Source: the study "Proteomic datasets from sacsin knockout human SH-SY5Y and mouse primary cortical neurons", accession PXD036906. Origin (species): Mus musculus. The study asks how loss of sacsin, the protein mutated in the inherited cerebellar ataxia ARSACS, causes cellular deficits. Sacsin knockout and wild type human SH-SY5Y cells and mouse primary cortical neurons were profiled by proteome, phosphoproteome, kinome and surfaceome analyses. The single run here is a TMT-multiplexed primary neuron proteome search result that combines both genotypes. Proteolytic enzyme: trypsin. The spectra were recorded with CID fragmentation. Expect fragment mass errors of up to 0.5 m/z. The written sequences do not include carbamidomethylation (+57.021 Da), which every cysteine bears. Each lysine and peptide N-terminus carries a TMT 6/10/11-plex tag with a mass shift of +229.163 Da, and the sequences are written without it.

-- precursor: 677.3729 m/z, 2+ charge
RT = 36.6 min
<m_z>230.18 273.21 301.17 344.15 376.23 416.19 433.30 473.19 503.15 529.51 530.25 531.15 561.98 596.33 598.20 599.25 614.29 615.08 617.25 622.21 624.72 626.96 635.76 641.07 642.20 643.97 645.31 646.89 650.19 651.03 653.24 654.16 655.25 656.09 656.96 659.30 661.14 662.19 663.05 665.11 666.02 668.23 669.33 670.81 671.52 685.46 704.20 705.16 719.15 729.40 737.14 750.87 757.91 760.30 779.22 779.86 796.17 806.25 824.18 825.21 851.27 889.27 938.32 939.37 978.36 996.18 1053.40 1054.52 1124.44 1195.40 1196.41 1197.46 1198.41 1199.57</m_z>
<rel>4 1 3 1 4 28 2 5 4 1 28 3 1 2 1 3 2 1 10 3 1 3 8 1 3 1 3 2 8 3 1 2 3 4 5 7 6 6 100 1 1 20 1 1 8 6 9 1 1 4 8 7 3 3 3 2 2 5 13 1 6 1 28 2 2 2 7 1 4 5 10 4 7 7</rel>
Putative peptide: ADSFSSPGK
Reliability: very high
Not ruled out: none
Mods: only the fixed ones
Molecular formula: C54[13C]8H98N12[15N]2O19
Calculated monoisotopic mass: 1352.7342 Da
Intensity explained: 43%
Taxon: Mus musculus
Neutral mass: 1352.731 Da
Interpreted peaks: [(376.23, "y1 +K"), (530.25, "y3 +PG"), (617.25, "y4 +S"), (704.20, "y5 +S"), (851.27, "y6 +F"), (938.32, "y7 +S"), (1053.40, "y8 +D"), (301.17, "b1 +A"), (416.19, "b2 +D"), (503.15, "b3 +S"), (650.19, "b4 +F"), (737.14, "b5 +S"), (824.18, "b6 +S"), (599.25, "y4-H2O"), (806.25, "b6-H2O"), (622.21, "a4"), (668.23, "p-H2O^2"), (531.15, "y3+i"), (651.03, "b4+i"), (705.16, "y5+i"), (825.21, "b6+i"), (939.37, "y7+i"), (1054.52, "y8+i")]